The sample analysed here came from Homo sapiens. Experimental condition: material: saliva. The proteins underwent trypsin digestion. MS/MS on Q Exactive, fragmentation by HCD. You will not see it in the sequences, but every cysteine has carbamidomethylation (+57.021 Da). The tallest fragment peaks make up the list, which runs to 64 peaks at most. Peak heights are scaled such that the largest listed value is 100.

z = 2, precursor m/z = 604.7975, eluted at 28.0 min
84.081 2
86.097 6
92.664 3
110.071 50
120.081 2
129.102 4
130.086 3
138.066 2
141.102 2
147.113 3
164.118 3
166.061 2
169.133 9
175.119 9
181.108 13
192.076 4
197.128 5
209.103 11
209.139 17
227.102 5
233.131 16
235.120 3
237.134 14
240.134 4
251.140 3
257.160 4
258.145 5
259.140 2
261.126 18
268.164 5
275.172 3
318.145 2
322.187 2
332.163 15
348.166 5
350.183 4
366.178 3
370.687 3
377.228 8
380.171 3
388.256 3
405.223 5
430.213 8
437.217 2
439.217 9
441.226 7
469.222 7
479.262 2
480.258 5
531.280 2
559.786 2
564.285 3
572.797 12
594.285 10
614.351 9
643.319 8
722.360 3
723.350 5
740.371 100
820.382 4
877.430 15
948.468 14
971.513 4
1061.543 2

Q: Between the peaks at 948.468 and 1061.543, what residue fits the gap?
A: The gap is 113.075, which matches leucine or isoleucine (L/I), residue mass 113.084.

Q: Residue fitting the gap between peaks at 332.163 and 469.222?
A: They sit 137.059 apart, and that matches histidine (H) (residue mass 137.059).

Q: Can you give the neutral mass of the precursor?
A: 1207.580 Da, found by subtracting 1.00728 from the m/z and multiplying the difference by 2.

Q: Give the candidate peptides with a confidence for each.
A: M[Oxidation]LAHPYGFTR [high, 99%]

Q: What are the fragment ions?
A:
86.097  imm. L/I
110.071  imm. H
120.081  imm. F
175.119  y1
181.108  AH-CO internal
197.128  b2-CH4SO
209.103  AH internal
233.131  a2
235.120  HP internal
259.140  y2-NH3
261.126  b2
268.164  b3-CH4SO
318.145  PYG internal
322.187  LAH internal
332.163  b3
370.687  y6^2
405.223  y3-H2O
430.213  y7-H2O^2
439.217  y7^2
441.226  a4
469.222  b4
480.258  y4
531.280  y9^2
572.797  precursor-CH4SO^2
643.319  y5
722.360  y6-H2O
723.350  y6-NH3
740.371  y6
877.430  y7
948.468  y8
1061.543  y9

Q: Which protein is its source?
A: Pancreatic alpha-amylase (AMY2A, P04746), residues 343 to 352; it is shared, with other genes numbering 2.

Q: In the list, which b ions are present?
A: b2, b3 and b4.

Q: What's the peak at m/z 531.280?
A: m/z 531.280 represents y9^2, namely the last 9 residues (LAHPYGFTR), charge 2+.